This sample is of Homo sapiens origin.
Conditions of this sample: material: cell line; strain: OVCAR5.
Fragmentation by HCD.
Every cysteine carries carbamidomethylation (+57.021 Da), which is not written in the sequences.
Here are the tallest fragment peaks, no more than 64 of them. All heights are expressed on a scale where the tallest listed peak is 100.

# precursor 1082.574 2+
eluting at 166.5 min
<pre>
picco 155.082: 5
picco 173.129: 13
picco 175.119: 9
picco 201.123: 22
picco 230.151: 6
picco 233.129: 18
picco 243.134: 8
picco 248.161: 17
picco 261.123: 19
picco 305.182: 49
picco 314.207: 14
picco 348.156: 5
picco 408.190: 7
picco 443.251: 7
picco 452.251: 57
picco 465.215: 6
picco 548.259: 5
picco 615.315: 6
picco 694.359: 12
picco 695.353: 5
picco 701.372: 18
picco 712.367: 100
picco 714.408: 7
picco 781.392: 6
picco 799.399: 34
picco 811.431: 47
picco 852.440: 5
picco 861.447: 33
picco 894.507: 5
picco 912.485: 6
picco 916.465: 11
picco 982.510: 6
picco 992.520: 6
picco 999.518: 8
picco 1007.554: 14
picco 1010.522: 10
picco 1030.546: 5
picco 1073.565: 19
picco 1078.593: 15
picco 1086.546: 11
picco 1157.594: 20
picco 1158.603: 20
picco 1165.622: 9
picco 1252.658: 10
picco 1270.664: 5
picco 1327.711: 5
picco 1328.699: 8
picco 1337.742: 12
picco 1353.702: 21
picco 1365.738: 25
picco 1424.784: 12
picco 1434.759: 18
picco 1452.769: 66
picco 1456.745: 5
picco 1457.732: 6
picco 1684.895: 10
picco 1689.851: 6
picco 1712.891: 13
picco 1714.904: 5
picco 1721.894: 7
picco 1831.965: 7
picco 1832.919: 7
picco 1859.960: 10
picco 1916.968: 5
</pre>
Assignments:
ion	m/z
y2	248.161
y3	305.182
y4	452.251
y5	615.315
y6	712.367
y7	799.399
y8	912.485
y9	999.518
y10	1086.546
y11	1157.594
y13	1353.702
y16	1721.894
y16^2	861.447
y18^2	982.510
b2	201.123
b3	314.207
b4	443.251
b7	811.431
b9	1007.554
b10	1078.593
b11	1165.622
b12	1252.658
b13	1365.738
b14	1452.769
b16	1712.891
b17	1859.960
b18	1916.968
y2-18	230.151
y6-18	694.359
y7-18	781.392
y16-18^2	852.440
y17-18	1832.919
y19-17^2	1030.546
b14-18	1434.759
a2	173.129
a13	1337.742
a14	1424.784
a16	1684.895
a17	1831.965
p-18^2	1073.565
PY-28 internal	233.129
LE internal	243.134
PY internal	261.123
SPY internal	348.156
PYF internal	408.190
PYFG internal	465.215
y11 iso1	1158.603
Rank 1: SLLEPRDPVASSLSPYFGTK
Certainty: very strong, 99%
Mods: none
Matched intensity: 88%
Bond coverage: 14 of 19
Measured neutral mass: 2163.133 Da
Order not shown by the fragments: S1-L2, P5-D7, P8-V9, T19-K20